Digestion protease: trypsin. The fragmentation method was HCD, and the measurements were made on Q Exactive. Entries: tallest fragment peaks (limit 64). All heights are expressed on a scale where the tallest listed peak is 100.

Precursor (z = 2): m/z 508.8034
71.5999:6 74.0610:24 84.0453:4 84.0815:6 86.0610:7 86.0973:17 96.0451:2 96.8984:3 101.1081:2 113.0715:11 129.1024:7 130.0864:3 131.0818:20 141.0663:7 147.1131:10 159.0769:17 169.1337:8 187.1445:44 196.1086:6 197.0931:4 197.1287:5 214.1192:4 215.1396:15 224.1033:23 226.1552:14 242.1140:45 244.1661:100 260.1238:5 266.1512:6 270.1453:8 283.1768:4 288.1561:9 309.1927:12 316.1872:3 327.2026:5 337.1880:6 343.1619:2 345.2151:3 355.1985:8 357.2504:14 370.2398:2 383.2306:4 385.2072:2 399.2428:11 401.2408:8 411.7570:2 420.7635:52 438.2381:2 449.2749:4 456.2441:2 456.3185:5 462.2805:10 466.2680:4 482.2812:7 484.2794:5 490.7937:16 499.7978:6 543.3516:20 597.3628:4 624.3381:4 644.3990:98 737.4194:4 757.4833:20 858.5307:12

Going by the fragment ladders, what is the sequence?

The precursor is at m/z 508.8034, its charge is 2+, and its neutral mass is 1015.592 Da.

From the C-terminus, the y series, with water plus one proton (19.018) as its origin:
y1 147.1131: +128.0953 = K
y2 244.1661: +97.0530 = P
y3 357.2504: +113.0843 = L/I
y4 456.3185: +99.0681 = V
y5 543.3516: +87.0331 = S
y6 644.3990: +101.0474 = T
y7 757.4833: +113.0843 = L/I
y8 858.5307: +101.0474 = T
Remaining mass between the last y ion and MH+: 158.07 = possibly A + S, or G + T (order not shown)

b ladder as read from the N-terminus, with a proton (1.007) as the base:
b2 159.0769: +158.0696 = possibly A + S, or G + T (order not shown)
b3 260.1238: +101.0469 = T

Result: <158.0696>TLTSVLPK, incomplete where a mass is shown. I and L are not distinguished.

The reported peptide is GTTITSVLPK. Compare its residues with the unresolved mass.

Gap 158.0696 -> GT (158.069)
Its calculated mass is 1015.591 Da, and the precursor gives 1015.592.

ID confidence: near certain, 99%
Annotated peaks: immonium T 74.0610, immonium K-NH3 84.0815, immonium L/I 86.0973, immonium K 101.1081, y1-H2O 129.1024, y1-NH3 130.0864, a2 131.0818, b2-H2O 141.0663, y1 147.1131, b2 159.0769, int. TI-CO 187.1445, int. TI-H2O 197.1287, int. TI 215.1396, y2-H2O 226.1552, b3-H2O 242.1140, y2 244.1661, b3 260.1238, int. TSV-H2O 270.1453, int. TSV 288.1561, int. TTI 316.1872, b4-H2O 355.1985, y3 357.2504, y7-H2O^2+ 370.2398, int. ITSV 401.2408, y8-H2O^2+ 420.7635, b5-H2O 456.2441, y4 456.3185, parent-H2O^2+ 499.7978, y5 543.3516, y6 644.3990, y7 757.4833, y8 858.5307